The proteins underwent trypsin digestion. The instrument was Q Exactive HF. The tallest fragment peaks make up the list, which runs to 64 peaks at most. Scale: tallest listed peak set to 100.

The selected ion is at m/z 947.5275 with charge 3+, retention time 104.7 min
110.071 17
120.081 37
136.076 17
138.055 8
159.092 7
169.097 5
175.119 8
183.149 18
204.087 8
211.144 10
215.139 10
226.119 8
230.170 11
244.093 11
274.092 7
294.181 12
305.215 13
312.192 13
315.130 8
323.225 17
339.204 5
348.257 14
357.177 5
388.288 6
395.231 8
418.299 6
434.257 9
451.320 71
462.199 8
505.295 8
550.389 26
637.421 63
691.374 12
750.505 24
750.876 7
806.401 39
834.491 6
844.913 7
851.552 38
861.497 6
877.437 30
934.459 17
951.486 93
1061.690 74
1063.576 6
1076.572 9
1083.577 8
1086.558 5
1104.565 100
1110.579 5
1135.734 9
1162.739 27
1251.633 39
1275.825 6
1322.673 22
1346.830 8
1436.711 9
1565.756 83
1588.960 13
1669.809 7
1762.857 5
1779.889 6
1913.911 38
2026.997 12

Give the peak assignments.
ion	m/z
y(1) +K(+304.21)	451.320
y(2) +V	550.389
y(3) +S	637.421
y(4) +I	750.505
y(5) +T	851.552
y(7) +PI	1061.690
y(8) +T	1162.739
y(9) +I	1275.825
b(1) +(+304.21)-E	434.257
b(2) +A	505.295
b(3) +W	691.374
b(4) +D	806.401
b(5) +A	877.437
b(6) +G	934.459
b(7) +K(+42.01)	1104.565
b(8) +F	1251.633
b(9) +A	1322.673
b(10) +N	1436.711
b(11) +E	1565.756
b(13) +IT	1779.889
b(7)-H2O	1086.558
b(13)-NH3	1762.857
a(7)	1076.572
int(PI-CO)	183.149
int(PI)	211.144
int(IT)	215.139
int(NE)	244.093
int(ITP-H2O)	294.181
int(ITP)	312.192
int(ANE)	315.130
int(NEI)	357.177
int(FANE)	462.199
immonium F	120.081
immonium W	159.092
whole tag	305.215

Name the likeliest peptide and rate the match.
(+304.21)-EAWDAGK(+42.01)FANEITPITISVK(+304.21) (confidence 0.90)